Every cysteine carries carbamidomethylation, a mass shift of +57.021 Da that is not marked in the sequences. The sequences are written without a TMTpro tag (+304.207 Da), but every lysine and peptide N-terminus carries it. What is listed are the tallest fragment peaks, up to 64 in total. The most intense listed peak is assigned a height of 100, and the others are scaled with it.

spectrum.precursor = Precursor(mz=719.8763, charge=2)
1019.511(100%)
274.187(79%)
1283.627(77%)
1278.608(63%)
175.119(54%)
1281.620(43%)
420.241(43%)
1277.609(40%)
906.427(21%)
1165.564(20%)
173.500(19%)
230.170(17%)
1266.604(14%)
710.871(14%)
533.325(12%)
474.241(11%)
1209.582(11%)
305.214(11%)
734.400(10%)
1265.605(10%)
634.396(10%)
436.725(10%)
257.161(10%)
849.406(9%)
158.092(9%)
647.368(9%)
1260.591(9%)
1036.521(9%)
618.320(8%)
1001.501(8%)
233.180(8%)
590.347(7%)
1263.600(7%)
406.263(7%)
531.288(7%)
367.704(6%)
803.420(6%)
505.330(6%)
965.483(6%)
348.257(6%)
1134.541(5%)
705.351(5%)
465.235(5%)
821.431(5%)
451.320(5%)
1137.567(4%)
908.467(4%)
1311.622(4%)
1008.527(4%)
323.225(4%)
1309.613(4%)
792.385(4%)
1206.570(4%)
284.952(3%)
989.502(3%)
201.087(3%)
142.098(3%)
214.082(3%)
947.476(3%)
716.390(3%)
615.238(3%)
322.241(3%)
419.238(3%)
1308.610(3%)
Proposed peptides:
#1 DLGGSSSGAEVR 99%
Mods: only the fixed ones; Theoretical neutral mass: 1437.7384 Da; Error: -0.3 ppm; Share of listed intensity explained: 54%; Bond coverage: 11 of 11; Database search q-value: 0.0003; Precursor neutral mass: 1437.738 Da
Assigned peaks: y1-NH3 = 158.09 | y1 = 175.12 | int(AE) = 201.09 | y2-NH3 = 257.16 | y2 = 274.19 | tag ion = 305.21 | b1 = 420.24 | a2 = 505.33 | y5 = 531.29 | b2 = 533.33 | b3 = 590.35 | y6 = 618.32 | b4 = 647.37 | y7 = 705.35 | prec-H2O^2+ = 710.87 | b5-H2O = 716.39 | b5 = 734.40 | y8 = 792.39 | b6-H2O = 803.42 | b6 = 821.43 | y9 = 849.41 | y10 = 906.43 | b7 = 908.47 | b8-H2O = 947.48 | b8 = 965.48 | y11-H2O = 1001.50 | a9 = 1008.53 | y11 = 1019.51 | b9 = 1036.52 | a10 = 1137.57 | b10 = 1165.56

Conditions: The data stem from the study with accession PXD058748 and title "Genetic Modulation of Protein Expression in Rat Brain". The sample was obtained from Rattus norvegicus. For digestion, trypsin was used. Spectra from Orbitrap Fusion, fragmentation method HCD.